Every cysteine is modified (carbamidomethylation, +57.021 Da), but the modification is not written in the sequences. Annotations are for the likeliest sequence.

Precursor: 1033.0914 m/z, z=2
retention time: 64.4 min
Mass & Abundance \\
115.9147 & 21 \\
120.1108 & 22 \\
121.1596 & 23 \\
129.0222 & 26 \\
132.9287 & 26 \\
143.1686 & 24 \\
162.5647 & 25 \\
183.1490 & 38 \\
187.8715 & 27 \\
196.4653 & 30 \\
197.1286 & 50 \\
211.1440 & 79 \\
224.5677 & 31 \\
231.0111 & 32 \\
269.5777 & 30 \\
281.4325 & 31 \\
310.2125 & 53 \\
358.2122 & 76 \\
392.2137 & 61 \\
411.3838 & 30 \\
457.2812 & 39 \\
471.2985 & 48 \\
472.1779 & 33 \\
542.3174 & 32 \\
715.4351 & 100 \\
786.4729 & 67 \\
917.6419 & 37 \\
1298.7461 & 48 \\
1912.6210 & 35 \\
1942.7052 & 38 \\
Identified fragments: 392.21 y4, 715.44 y7, 786.47 y8, 197.13 b2, 310.21 b3, 457.28 b4, 358.21 internal PIF, 471.30 internal PIFL
Top candidate: VPIFLGSSFAFIAPIISASK - very likely, 90%
Modified residues: none
Molecular formula: C101H157N21O25
Precursor error: +1.1 ppm
Explained intensity: 41%
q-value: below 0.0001
Neutral mass: 2064.168 Da

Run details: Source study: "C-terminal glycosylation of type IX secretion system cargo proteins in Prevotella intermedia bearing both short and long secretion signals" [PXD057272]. Species sampled: Prevotella intermedia ATCC 25611 = DSM 20706. Sample conditions: strain: ATCC 25611; medium: brain-heart infusion and tryptic soy broth with hemin, vitamin K and cysteine; time: 24 h growth. Digestion was done with trypsin. Instrument used: Orbitrap Fusion Lumos.